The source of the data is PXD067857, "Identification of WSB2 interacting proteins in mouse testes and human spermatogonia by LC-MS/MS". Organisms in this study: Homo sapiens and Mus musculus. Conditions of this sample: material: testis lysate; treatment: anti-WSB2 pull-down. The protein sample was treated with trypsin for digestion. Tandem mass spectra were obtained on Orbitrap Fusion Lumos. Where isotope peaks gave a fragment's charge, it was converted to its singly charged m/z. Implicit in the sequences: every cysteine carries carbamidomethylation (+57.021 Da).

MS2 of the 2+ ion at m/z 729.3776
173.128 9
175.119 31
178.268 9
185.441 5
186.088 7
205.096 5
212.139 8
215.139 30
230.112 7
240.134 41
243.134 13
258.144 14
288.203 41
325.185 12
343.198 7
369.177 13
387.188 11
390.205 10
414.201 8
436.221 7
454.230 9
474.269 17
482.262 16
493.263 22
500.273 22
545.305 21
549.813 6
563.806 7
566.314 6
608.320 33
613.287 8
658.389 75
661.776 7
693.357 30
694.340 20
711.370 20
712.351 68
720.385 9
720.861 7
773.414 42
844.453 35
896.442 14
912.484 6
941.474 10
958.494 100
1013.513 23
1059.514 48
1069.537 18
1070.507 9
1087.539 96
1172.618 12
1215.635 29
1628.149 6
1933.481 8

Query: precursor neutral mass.
Multiplying (m/z − 1.00728) by 2 gives a neutral mass of 1456.741 Da.

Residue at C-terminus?
Arginine (R)

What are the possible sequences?
1) LEKENADLAGELR | high, 90%

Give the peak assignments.
y1+ 175.119, int(NA) 186.088, a2+ 215.139, int(EK-H2O) 240.134, b2+ 243.134, int(EK) 258.144, y2+ 288.203, int(EKE-H2O) 369.177, int(EKE) 387.188, int(NADL) 414.201, y4+ 474.269, b4-H2O+ 482.262, b4+ 500.273, y5+ 545.305, y11++ 608.320, y6+ 658.389, precursor-H2O++ 720.385, y7+ 773.414, y8+ 844.453, b8-NH3+ 896.442, y9-NH3+ 941.474, y9+ 958.494, y10-H2O+ 1069.537, y10-NH3+ 1070.507, y10+ 1087.539, y11+ 1215.635

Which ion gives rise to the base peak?
m/z 958.494 represents y9+, namely the last 9 residues (NADLAGELR), charge 1+.